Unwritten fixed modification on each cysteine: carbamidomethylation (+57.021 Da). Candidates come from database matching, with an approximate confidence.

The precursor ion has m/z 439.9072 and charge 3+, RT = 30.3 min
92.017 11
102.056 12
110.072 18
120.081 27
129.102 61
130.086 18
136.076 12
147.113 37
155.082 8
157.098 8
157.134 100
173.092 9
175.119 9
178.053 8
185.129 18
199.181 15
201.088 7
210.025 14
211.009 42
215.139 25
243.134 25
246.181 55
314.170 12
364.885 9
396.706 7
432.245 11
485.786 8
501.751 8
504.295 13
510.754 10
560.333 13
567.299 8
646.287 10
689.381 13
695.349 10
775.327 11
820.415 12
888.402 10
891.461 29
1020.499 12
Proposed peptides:
1. ALIEAMEKADVK	99%
Chemical formula: C57H100N14O19S; Calculated mass: 1316.7010 Da; Share of listed intensity explained: 66%; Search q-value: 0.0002; From protein: Large ribosomal subunit protein eL14y (RPL14B, Q9T043); Location: 70-81; Protein's organism: Arabidopsis thaliana; Precursor neutral mass: 1316.700 Da
Peak labels:
102.056: Imm-E
129.102: y1-18
130.086: y1-17
147.113: y1
157.134: a2
173.092: int(EA-28)
185.129: b2
201.088: int(EA)
215.139: int(IE-28)
243.134: int(IE)
246.181: y2
314.170: int(IEA)
432.245: y4
501.751: y9-18(2+)
510.754: y9(2+)
560.333: y5
567.299: y10(2+)
689.381: y6
820.415: y7
891.461: y8
1020.499: y9

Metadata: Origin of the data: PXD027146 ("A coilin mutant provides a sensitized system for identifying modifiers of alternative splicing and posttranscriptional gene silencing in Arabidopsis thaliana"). The sample under study is from Arabidopsis thaliana. Sample conditions: strain: Col-0; material: seedlings; time: 2 weeks old. The sample was digested using trypsin. These are HCD spectra acquired on Q Exactive.